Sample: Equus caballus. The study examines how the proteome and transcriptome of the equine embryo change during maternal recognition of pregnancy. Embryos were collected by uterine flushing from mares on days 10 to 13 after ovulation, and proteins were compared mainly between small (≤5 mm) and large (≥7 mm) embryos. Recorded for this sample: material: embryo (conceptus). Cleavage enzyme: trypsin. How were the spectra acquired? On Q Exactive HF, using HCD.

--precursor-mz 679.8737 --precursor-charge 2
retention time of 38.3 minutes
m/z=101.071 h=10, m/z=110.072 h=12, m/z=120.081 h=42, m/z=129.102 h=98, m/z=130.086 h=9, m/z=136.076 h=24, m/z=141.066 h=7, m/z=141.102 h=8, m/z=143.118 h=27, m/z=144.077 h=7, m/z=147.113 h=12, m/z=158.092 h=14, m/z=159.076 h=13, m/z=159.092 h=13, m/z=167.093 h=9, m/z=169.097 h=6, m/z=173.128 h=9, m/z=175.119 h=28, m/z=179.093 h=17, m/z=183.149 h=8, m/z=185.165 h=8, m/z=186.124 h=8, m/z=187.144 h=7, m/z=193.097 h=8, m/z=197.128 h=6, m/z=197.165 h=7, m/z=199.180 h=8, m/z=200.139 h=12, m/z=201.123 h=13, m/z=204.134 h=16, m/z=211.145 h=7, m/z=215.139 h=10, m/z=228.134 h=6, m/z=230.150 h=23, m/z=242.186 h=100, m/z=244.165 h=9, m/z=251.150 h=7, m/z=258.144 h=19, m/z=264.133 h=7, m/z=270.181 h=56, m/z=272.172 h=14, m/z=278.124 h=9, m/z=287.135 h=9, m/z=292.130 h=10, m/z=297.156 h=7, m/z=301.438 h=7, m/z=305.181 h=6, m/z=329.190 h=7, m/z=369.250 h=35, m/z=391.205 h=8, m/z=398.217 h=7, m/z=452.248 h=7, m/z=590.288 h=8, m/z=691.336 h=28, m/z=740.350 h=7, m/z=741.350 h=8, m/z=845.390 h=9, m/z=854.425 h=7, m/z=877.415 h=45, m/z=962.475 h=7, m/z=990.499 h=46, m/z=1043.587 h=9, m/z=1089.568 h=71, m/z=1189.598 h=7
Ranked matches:
#1 [Carbamidomethyl]-VIVLWTANTER [60%]
Measured neutral mass: 1357.733 Da
Interpreted peaks:
| m/z | ion |
|---|---|
| 175.119 | y1 +R |
| 590.288 | y5 |
| 691.336 | y6 +T |
| 877.415 | y7 +W |
| 990.499 | y8 +L |
| 1089.568 | y9 +V |
| 270.181 | b2 +[Carbamidomethyl]-VI |
| 369.250 | b3 +V |
| 158.092 | y1-NH3 |
| 287.135 | y2-NH3 |
| 129.102 | a1 |
| 242.186 | a2 |
| 159.092 | imm. W |